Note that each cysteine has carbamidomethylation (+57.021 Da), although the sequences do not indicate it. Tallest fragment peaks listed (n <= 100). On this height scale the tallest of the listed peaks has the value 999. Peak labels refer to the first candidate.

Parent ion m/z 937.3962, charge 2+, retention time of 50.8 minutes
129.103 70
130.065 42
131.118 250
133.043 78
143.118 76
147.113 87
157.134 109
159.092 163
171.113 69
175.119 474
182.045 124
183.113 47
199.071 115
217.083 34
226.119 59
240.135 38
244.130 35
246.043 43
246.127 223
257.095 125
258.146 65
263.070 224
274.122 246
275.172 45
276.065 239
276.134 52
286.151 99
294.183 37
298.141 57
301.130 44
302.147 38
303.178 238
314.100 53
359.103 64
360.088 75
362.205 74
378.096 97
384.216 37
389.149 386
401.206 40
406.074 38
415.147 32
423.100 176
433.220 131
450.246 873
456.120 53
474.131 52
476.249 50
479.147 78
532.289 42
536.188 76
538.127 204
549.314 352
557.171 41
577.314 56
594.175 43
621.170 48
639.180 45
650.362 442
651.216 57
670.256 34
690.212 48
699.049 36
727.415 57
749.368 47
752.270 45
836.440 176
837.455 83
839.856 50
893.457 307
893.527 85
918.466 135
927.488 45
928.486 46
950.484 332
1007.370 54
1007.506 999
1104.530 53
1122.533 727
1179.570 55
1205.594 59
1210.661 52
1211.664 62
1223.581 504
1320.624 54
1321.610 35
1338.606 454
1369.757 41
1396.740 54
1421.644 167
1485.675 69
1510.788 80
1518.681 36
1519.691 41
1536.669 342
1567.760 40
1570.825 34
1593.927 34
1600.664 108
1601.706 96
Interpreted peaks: y1 = 175.119 | y2 = 303.178 | y3 = 450.246 | y4 = 549.314 | y5 = 650.362 | y6 = 836.440 | y7 = 893.457 | y8 = 950.484 | y9 = 1007.506 | y10 = 1122.533 | y11 = 1223.581 | y12 = 1338.606 | y14 = 1600.664 | b2 = 274.122 | b3 = 389.149 | b4 = 536.188 | b5 = 651.216 | y2-NH3 = 286.151 | y3-NH3 = 433.220 | y4-NH3 = 532.289 | y10-H2O = 1104.530 | y13-CH4SO = 1421.644 | y14-CH4SO = 1536.669 | a2 = 246.127 | internal DT-H2O = 199.071 | internal DT = 217.083 | internal DM(+15.99) = 263.070 | internal CD = 276.065 | internal FQ = 276.134 | internal GGW = 301.130 | internal DM(+15.99)D = 378.096 | internal CDM(+15.99) = 423.100 | internal TVFQ = 476.249 | internal DM(+15.99)DT = 479.147 | internal CDM(+15.99)D = 538.127 | imm C(cam) = 133.043 | imm W = 159.092
Shortlist:
  LCDM(+15.99)DTDGGGWTVFQR, near certain, 99%
Monoisotopic mass: 1872.7771 Da
Precursor mass error: +0.4 ppm
Intensity explained: 71%
Bond coverage: 14 of 15
Precursor neutral mass: 1872.778 Da
Residues the ladder does not order: L1-C2

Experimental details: The biological source of the sample is Homo sapiens. Experimental condition: clinical group: histologically normal; time: adult; material: monocytes; extract: basic reversed-phase peptide fractionation; method: basic reversed-phase fractionation, LTQ Orbitrap Elite; fraction: 14. The fragments were produced by HCD.